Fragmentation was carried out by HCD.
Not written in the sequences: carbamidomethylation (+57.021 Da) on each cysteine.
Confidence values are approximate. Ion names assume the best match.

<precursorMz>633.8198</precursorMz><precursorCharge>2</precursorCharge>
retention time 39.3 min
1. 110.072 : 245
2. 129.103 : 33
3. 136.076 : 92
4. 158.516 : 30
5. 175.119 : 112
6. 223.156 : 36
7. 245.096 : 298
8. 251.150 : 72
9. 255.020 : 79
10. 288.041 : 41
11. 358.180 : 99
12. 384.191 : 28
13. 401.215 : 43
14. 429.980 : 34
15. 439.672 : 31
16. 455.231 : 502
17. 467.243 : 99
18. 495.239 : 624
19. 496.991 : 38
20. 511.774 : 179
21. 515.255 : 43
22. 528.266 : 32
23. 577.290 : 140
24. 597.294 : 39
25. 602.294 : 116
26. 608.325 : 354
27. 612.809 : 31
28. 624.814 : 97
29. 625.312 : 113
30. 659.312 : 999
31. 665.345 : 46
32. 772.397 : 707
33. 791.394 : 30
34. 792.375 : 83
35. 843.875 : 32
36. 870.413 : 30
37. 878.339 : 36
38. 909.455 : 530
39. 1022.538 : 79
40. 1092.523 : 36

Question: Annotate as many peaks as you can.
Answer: 175.119 = y1 +R | 401.215 = y3 +PE | 515.255 = y4 +N | 602.294 = y5 +S | 659.312 = y6 +G | 772.397 = y7 +I | 909.455 = y8 +H | 455.231 = y8²⁺ | 1022.538 = y9 +L | 511.774 = y9²⁺ | 577.290 = y10²⁺ +M | 245.096 = b2 +[+42.0106]-AM | 358.180 = b3 +L | 495.239 = b4 +H | 608.325 = b5 +I | 665.345 = b6 +G | 1092.523 = b10 | 384.191 = y3-NH3 | 467.243 = a4 | 624.814 = precursor-H2O²⁺ | 223.156 = int. LH-CO | 251.150 = int. LH | 110.072 = H immonium | 625.312 = precursor-H2O²⁺ M+1

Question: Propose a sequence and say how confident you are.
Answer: [+42.0106]-AMLHIGSNPER
Est. probability: 99%
Could also be: none

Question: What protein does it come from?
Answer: Transcription factor EB (TFEB, P19484), residues 145 to 155.

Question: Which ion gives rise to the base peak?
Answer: mz=659.312; ion=y6; description=the last 6 residues (GSNPER), charge 1+

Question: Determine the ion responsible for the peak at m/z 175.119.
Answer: That peak, m/z 175.119, is y1: the last residue (R), charge 1+.